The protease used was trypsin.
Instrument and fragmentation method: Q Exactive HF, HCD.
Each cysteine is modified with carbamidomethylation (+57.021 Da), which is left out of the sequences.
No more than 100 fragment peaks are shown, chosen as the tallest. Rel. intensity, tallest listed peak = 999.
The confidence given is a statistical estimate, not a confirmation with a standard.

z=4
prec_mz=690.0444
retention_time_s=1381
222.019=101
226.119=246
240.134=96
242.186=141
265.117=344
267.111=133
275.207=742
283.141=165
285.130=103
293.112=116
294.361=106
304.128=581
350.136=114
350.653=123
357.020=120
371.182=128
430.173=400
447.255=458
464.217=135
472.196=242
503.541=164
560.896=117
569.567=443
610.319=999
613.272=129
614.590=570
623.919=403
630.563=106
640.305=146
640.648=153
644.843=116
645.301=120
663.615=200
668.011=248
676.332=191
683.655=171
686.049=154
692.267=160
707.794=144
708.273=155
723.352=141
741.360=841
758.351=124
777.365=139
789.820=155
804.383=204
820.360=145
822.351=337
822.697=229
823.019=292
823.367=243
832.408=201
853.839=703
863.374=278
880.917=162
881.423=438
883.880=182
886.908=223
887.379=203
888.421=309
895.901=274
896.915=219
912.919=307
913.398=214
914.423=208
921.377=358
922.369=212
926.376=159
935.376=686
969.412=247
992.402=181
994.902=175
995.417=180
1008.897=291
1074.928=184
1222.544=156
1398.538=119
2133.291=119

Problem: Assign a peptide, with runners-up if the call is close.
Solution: YEHFDKGDYQDHGNYFMYGDKK
How sure: secure, 99%
Close rivals: nothing close

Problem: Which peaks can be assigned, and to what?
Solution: 265.117 (a2) | 275.207 (y2) | 293.112 (b2) | 371.182 (y6(2+)) | 430.173 (b3) | 447.255 (y4) | 569.567 (b14(3+)) | 610.319 (y5) | 623.919 (b15(3+)) | 692.267 (b5) | 723.352 (y6-H2O) | 741.360 (y6) | 820.360 (b6) | 822.351 (y20(3+)) | 853.839 (b14(2+)) | 888.421 (y7) | 926.376 (b15-H2O(2+)) | 935.376 (b15(2+)) | 969.412 (y16(2+)) | 992.402 (b8) | 1008.897 (b16(2+)) | 1222.544 (y10) | 1398.538 (b11)

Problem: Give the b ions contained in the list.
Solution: b2, b3, b5, b6, b8, b11, b14, b15 and b16.

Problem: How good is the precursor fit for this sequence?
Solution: The m/z should be 690.0473 in theory, so the error is -4.2 ppm.

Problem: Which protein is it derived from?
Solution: Uncharacterized protein (pdam_00012809, A0A3M6T7Y9, Pocillopora damicornis), residues 175 to 196.

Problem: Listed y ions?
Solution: y2, y4, y5, y6, y7, y10, y16 and y20.